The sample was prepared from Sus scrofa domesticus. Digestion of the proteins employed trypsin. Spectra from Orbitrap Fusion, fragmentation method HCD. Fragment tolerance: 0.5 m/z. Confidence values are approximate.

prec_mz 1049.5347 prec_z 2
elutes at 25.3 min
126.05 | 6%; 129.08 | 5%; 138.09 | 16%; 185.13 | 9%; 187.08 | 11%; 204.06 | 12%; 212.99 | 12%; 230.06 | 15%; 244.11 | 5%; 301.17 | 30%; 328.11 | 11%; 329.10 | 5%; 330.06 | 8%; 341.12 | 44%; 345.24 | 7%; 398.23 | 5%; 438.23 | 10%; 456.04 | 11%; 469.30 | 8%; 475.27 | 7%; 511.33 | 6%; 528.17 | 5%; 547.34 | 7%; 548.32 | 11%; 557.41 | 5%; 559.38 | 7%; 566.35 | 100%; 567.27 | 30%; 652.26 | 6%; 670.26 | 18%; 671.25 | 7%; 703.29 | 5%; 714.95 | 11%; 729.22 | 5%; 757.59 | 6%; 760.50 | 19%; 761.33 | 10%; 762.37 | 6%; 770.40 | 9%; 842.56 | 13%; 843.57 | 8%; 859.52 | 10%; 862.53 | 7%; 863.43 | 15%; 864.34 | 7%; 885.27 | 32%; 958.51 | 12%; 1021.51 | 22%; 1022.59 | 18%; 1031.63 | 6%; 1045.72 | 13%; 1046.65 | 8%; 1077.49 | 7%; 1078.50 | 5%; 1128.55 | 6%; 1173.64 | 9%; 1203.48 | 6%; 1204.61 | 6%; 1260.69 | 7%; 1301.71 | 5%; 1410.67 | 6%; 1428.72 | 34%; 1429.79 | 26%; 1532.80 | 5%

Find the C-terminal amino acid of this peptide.
K, that is, lysine.

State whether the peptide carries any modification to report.
Modifications to report: none.

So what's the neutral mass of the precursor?
2097.055 Da, the result of (m/z minus 1.00728) times 2.

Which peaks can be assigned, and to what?
204.06 -> y2 +GK, 301.17 -> y3 +P, 469.30 -> y5 +PA, 566.35 -> y6 +P, 703.29 -> y7 +H, 760.50 -> y8 +G, 859.52 -> y9 +V, 958.51 -> y10 +V, 1045.72 -> y11 +S, 1173.64 -> y12 +Q, 1260.69 -> y13 +S, 1428.72 -> y15 +PA, 714.95 -> y15²⁺, 885.27 -> y18²⁺ +PDQ, 330.06 -> b3 +TLD, 670.26 -> b6 +PDQ, 1532.80 -> b15, 129.08 -> y1-H2O, 548.32 -> y6-H2O, 1410.67 -> y15-H2O, 652.26 -> b6-H2O, 187.08 -> a2 or y2-NH3, 567.27 -> y6 iso1, 671.25 -> b6 iso1, 761.33 -> y8 iso1, 1046.65 -> y11 iso1, 1429.79 -> y15 iso1

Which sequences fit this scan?
- TLDPDQPASQSVVGHPPAPGK (confidence 99%)

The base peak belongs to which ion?
m/z 566.35: y6, the last 6 residues (PPAPGK), charge 1+.

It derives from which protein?
Solute carrier family 46 member 2 (A0A8D0SUJ6), residues 252 to 272; number of other genes with the same peptide: 9.

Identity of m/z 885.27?
It is y18²⁺ at m/z 885.27: the last 18 residues (PDQPASQSVVGHPPAPGK), charge 2+.

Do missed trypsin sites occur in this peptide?
No, none.